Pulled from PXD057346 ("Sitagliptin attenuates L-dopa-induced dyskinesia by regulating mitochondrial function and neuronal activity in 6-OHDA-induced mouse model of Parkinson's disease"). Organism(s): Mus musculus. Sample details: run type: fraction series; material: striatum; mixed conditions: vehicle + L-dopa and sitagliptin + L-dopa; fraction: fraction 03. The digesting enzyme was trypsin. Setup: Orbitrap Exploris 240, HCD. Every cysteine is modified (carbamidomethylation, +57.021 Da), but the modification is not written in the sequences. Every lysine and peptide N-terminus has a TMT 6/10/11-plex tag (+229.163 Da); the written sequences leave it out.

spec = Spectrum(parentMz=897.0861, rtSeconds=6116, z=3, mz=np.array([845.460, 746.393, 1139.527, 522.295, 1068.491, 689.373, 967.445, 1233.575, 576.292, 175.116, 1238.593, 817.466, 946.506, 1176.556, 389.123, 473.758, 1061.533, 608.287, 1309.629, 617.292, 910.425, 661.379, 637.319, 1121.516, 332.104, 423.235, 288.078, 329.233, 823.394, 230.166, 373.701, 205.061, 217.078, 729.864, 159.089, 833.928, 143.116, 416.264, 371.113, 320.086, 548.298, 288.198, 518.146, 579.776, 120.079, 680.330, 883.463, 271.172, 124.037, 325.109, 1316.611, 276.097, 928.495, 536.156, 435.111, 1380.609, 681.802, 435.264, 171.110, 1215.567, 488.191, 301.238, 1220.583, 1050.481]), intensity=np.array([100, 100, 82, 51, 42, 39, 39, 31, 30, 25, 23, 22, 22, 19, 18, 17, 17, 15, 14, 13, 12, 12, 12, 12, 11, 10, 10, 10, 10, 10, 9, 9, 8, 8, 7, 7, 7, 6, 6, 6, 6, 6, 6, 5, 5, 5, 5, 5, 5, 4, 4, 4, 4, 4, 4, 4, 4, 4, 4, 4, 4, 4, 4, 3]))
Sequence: VSCLGVTDDGM(ox)AVATGSWDSFLR, very high
Modifications: oxidation on M11 | Mass error: -13.4 ppm | Bond coverage: 22 of 22 | Protein match: Guanine nucleotide-binding protein subunit beta-4 (Gnb4, P29387) | Position in protein: 315-337 | Taxon: Mus musculus | Stretches of unproven order: none
Fragment assignments: b6 = 845.460 | b5 = 746.393 | y10 = 1139.527 | y4 = 522.295 | y9 = 1068.491 | b4 = 689.373 | y8 = 967.445 | b10 = 1233.575 | b3 = 576.292 | y1 = 175.116 | y11 = 1238.593 | a6 = 817.466 | b7 = 946.506 | b9 = 1176.556 | internal TDDG = 389.123 | b8 = 1061.533 | y12 = 1309.629 | y7 = 910.425 | a4 = 661.379 | y5 = 637.319 | y10-H2O = 1121.516 | internal TDD = 332.104 | internal DDG = 288.078 | b1 = 329.233 | y6 = 823.394 | cleaved tag = 230.166 | internal GM(ox) = 205.061 | internal TD = 217.078 | imm. W = 159.089 | internal LG-CO = 143.116 | b2 = 416.264 | internal DGM(ox) = 320.086 | a3 = 548.298 | y2 = 288.198 | imm. F = 120.079 | y2-NH3 = 271.172 | b11-CH4SO = 1316.611 | internal GM(ox)A = 276.097 | b7-H2O = 928.495 | internal DDGM(ox) = 435.111 | b11 = 1380.609 | y3 = 435.264 | internal LG = 171.110 | b10-H2O = 1215.567 | a1 = 301.238 | y11-H2O = 1220.583 | y9-H2O = 1050.481